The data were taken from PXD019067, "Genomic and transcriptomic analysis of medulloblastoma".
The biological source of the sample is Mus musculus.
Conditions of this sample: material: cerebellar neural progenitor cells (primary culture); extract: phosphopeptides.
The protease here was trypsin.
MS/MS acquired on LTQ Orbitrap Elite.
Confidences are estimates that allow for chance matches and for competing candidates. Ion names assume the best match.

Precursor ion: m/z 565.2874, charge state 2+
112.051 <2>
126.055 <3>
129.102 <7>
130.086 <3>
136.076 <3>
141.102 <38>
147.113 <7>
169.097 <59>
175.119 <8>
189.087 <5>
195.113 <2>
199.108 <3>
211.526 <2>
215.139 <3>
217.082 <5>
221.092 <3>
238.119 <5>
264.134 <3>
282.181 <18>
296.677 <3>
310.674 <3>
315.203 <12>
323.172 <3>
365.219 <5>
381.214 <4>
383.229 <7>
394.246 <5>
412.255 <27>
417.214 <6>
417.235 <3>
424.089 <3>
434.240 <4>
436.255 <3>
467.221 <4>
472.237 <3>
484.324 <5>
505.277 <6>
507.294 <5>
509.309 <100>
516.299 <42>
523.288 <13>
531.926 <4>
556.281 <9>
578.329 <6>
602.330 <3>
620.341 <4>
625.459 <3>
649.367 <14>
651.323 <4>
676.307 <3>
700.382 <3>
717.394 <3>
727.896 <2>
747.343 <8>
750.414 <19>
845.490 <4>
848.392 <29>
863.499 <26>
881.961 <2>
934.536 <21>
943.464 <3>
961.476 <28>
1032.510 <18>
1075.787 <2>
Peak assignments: 147.113 y1 +K | 315.203 y3 +PA | 412.255 y4 +P | 509.309 y5 +P | 676.307 y6 +S(ph) | 747.343 y7 +A | 848.392 y8 +T | 961.476 y9 +L | 1032.510 y10 +A | 169.097 b2 +PA | 282.181 b3 +L | 383.229 b4 +T | 129.102 y1-H2O | 130.086 y1-NH3 | 394.246 y4-H2O | 578.329 y6-H3PO4 | 649.367 y7-H3PO4 | 750.414 y8-H3PO4 | 863.499 y9-H3PO4 | 943.464 y9-H2O | 472.237 y9-H2O 2+ | 934.536 y10-H3PO4 | 365.219 b4-H2O | 436.255 b5-H2O | 523.288 b6-H3PO4 | 620.341 b7-H3PO4 | 717.394 b8-H3PO4 | 141.102 a2 | 516.299 p-H3PO4 2+ | 556.281 p-H2O 2+ | 195.113 int PP | 215.139 int LT
Peptide: PALTAS(ph)PPPAK
Probability correct: 99%
Other candidates: n/a
Mods: phosphorylation on S6 | Precursor mass error: +2.0 ppm | Matched intensity: 83% | Backbone bonds with an ion: 9 of 10 | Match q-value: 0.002 | From protein: Nuclear envelope pore membrane protein POM 121 (Pom121, Q8K3Z9) | Observed mass: 1128.560 Da | Residues whose order the peaks leave open: P9-A10